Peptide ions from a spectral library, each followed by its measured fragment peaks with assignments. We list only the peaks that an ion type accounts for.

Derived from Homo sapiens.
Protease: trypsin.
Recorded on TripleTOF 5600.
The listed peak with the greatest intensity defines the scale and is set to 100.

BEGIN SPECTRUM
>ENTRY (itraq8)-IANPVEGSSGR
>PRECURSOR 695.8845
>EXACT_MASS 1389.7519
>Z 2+
mz           I(rel)       Ion
--------------------------------------
158.093      2            y1-NH3+
175.120      4            y1+
215.114      1            y2-NH3+
302.151      1            y3-NH3+
305.213      6            whole tag
390.302      5            a1+
418.297      22           b1+
463.224      8            y5+
489.335      8            b2+
575.379      2            a3+
592.276      4            y6+
603.378      10           b3+
686.876      1            p-H2O++
691.350      1            y7+
700.442      2            b4+
770.378      1            y8-H2O+
788.394      12           y8+
799.497      2            b5+
885.409      2            y9-NH3+
902.426      8            y9+
955.456      1            y10-H2O+
973.468      25           y10+
1390.760     100          p+
END SPECTRUM
Chance of being right: 99%

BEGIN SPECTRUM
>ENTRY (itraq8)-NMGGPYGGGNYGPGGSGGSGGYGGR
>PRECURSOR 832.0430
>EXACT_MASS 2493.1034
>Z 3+
mz           I(rel)       Ion
--------------------------------------
127.088      21           internal GP-CO
136.076      71           immonium Y
155.083      28           internal GP
158.093      11           y1-NH3+
172.071      7            internal GN
175.118      18           y1+
229.092      11           internal GGN
269.122      11           internal GPGG
286.116      11           internal GGGN
289.164      26           y3+
335.134      13           internal GNY
419.251      83           b1+
452.223      10           y4+
509.250      10           y5+
522.299      22           a2+
550.304      27           b2+
566.271      33           y6+
653.296      21           y7+
664.332      100          b4+
710.331      27           y8+
761.402      7            b5+
767.335      68           y9+
854.370      30           y10+
911.398      41           y11+
924.448      40           b6+
950.426      9            y12-H2O+
968.415      51           y12+
1038.516     12           b8+
1047.471     8            y13-H2O+
1065.468     35           y13+
1095.518     17           b9+
1122.488     65           y14+
1209.553     34           b10+
1429.656     10           b12+
END SPECTRUM
Chance of being right: 99%